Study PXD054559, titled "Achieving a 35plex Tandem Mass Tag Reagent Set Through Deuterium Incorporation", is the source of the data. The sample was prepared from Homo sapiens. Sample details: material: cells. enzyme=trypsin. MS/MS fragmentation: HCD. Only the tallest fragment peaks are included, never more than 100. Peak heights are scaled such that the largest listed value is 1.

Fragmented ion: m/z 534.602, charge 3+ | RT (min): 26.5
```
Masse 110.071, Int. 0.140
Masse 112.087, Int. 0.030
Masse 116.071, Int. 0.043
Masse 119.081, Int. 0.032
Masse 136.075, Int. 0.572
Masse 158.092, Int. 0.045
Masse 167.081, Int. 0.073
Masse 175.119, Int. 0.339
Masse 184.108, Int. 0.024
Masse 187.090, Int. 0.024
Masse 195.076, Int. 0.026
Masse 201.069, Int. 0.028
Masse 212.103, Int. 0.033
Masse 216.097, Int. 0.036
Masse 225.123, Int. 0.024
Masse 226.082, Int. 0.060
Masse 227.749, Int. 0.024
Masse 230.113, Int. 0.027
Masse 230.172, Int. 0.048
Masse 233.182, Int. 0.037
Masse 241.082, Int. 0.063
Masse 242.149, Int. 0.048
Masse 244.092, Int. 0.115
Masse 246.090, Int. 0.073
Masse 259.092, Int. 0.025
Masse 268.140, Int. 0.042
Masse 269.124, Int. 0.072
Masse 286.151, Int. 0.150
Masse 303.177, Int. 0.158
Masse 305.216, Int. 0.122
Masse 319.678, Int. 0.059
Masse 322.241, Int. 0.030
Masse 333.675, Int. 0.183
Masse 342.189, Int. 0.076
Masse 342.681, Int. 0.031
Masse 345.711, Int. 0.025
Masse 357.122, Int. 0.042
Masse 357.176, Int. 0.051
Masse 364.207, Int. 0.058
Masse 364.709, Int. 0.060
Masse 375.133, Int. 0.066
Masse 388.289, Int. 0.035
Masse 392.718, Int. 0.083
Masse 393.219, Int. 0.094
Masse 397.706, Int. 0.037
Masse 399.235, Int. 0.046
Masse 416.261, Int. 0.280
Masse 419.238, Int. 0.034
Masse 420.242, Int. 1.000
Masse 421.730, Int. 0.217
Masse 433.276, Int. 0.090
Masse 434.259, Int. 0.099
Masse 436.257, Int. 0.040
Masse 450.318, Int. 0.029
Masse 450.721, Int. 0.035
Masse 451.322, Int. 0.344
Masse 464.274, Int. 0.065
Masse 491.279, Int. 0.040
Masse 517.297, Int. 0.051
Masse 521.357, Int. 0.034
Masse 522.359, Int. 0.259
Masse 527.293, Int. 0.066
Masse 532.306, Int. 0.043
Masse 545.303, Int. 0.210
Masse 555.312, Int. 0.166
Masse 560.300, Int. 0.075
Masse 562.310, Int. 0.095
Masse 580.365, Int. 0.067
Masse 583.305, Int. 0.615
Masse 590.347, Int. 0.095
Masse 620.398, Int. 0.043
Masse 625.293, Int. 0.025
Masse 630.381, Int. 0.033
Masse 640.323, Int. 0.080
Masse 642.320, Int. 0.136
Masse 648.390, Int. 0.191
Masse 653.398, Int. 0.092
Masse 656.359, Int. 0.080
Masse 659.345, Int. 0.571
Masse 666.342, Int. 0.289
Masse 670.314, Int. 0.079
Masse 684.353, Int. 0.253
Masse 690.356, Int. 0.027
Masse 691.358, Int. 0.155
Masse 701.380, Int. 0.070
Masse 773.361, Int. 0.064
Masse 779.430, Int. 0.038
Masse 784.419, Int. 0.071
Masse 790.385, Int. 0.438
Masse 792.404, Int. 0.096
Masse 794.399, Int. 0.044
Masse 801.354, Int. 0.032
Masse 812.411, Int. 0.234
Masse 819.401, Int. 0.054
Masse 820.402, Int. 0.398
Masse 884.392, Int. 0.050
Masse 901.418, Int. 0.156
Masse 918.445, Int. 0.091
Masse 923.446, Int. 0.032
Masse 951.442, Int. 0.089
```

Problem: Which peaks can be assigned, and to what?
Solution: immonium R-NH3 at 112.087, immonium Y at 136.075, y1-NH3 at 158.092, y1 at 175.119, internal-TQ-H2O at 212.103, internal-NE-CO at 216.097, internal-NE-H2O at 226.082, internal-TQ at 230.113, internal-LQ at 242.149, internal-NE at 244.092, internal-MN at 246.090, y2-NH3 at 286.151, y2 at 303.177, tag ion at 305.216, internal-MNE-H2O at 357.122, internal-NEL at 357.176, internal-MNE at 375.133, y3-NH3 at 399.235, y3 at 416.261, b1 at 420.242, y7-H2O²⁺ at 450.721, y4-H2O at 527.293, y4 at 545.303, a2 at 555.312, b2 at 583.305, y5-NH3 at 642.320, a3 at 656.359, y5 at 659.345, b3-H2O at 666.342, b3 at 684.353, y6-NH3 at 773.361, a4 at 784.419, y6 at 790.385, b4-H2O at 794.399, b4 at 812.411, y7-NH3 at 901.418, y7 at 918.445

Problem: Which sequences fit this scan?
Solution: [TMTpro]-DYTQMNELQR
Conf.: 99%

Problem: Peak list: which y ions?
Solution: y1, y2, y3, y4, y5, y6 and y7.

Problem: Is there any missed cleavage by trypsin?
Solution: Zero.

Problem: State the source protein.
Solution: Glutathione peroxidase 1 (GPX1, P07203), residues 55 to 64.